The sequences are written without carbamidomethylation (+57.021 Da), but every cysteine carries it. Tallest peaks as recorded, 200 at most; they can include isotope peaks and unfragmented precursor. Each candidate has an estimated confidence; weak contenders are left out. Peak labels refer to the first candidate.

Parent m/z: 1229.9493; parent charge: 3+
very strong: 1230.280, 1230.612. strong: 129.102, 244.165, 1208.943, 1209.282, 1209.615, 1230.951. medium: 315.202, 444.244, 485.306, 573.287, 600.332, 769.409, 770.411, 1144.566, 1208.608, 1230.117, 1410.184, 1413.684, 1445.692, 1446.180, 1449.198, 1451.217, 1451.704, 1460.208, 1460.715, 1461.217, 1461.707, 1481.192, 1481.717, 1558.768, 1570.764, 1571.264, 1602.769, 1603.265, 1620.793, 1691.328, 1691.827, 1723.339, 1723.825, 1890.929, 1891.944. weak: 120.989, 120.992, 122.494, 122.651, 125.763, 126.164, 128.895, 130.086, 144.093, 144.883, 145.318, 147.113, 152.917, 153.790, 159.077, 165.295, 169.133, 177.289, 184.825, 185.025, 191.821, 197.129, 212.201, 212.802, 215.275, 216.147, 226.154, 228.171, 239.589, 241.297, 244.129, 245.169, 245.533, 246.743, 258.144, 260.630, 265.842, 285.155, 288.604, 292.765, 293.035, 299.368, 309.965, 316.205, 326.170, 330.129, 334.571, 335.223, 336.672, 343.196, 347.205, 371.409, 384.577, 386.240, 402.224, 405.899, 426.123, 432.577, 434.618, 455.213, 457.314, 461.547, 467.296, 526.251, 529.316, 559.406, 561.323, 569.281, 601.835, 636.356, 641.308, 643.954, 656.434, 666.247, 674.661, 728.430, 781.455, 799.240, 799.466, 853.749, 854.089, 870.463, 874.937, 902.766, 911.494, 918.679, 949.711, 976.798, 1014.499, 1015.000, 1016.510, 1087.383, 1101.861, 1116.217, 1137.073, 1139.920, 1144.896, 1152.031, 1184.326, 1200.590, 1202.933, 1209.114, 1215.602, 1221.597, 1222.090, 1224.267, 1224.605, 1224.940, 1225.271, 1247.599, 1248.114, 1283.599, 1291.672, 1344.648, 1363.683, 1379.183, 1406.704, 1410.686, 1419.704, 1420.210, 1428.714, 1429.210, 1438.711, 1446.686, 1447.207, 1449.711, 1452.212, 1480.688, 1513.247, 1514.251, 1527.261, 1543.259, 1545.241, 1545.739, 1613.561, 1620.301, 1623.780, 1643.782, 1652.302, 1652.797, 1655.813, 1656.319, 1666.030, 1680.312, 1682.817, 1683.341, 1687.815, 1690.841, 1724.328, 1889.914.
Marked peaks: 244.17 = y2+, 1209.28 = prec-CH4SO+++ iso2, 129.10 = y1-H2O+, 1208.94 = prec-CH4SO+++ iso1, 1209.62 = prec-CH4SO+++ iso3, 769.41 = y7+, 1461.22 = b26++ iso2, 485.31 = b5+, 1208.61 = prec-CH4SO+++, 1460.72 = b26++ iso1, 600.33 = b6+, 770.41 = y7+ iso1, 1451.22 = b26-H2O++, 444.24 = y4+, 1460.21 = b26++, 573.29 = y5+, 315.20 = y3+, 1461.71 = b26++ iso3, 258.14 = b3+, 326.17 = internal-PVE, 1224.94 = prec-NH3+++ iso2, 728.43 = b7+, 799.47 = b8+, 1224.27 = prec-NH3+++, 147.11 = y1+, 455.21 = internal-PVEE, 245.17 = y2+ iso1, 467.30 = b5-H2O+, 870.46 = y8+, 526.25 = internal-PVEEA, 226.15 = y2-H2O+, 386.24 = b4+, 1224.61 = prec-NH3+++ iso1, 781.46 = b8-H2O+, 1225.27 = prec-NH3+++ iso3, 1247.60 = y22++, 330.13 = internal-EEA, 130.09 = y1-NH3+, 457.31 = a5+, 159.08 = b2+, 316.21 = y3+ iso1, 343.20 = internal-KVD, 244.13 = internal-VGS
ID: TGVKVDKATFM(ox)VGSYGPRPEEYEFLTPVEEAPK
P(correct): 0.90
Modified residues: oxidation on M11; Elemental formula: C167H255N39O53S; Precursor error: +2.2 ppm; Backbone bonds with an ion: 15 of 32; Protein's organism: Homo sapiens; Order not fixed by the main ion series: T1-G2, T9-M11, V12-L25, P27-V28

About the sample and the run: The sample derives from Homo sapiens. Experimental condition: clinical group: histologically normal; time: adult; material: natural killer cells; extract: basic reversed-phase peptide fractionation; method: basic reversed-phase fractionation, LTQ Orbitrap Elite; fraction: 02. The protein sample was treated with trypsin for digestion. Dissociation method: HCD.